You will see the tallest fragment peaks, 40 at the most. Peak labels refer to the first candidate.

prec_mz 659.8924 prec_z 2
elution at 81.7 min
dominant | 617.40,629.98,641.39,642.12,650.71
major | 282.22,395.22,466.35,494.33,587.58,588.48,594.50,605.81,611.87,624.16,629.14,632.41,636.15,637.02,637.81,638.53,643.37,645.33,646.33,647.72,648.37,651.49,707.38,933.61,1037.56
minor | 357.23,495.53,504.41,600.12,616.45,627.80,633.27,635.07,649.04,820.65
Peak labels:
| m/z | ion |
|---|---|
| 282.22 | y2 |
| 395.22 | y3 |
| 466.35 | y4 |
| 707.38 | y6 |
| 820.65 | y7 |
| 933.61 | y8 |
| 1037.56 | b10 |
| 650.71 | prec-18(2+) |
Top hit: NDGVLLLQALTR(+6)
Match confidence: 0.99
Modified residues: a heavy SILAC label on R12 | Formula: C51[13C]6H101N17O18 | Monoisotopic mass: 1317.7712 Da | Share of listed intensity explained: 22% | Cleavages seen: 6 of 11 | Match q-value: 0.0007 | Order taken from the database: N1-V4, L7-Q8, T11-R12

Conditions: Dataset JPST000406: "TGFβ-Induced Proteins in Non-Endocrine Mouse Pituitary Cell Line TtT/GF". Taxonomy: Mus musculus. Sample conditions: strain: TtT/GF; material: cultured cells; silac mix: vehicle (light) and SB431542 TGFβ receptor I inhibitor (heavy); fraction: fraction 7. Digested with trypsin. Spectra from LTQ Orbitrap. The fragment scans are low resolution (about ±0.5 m/z).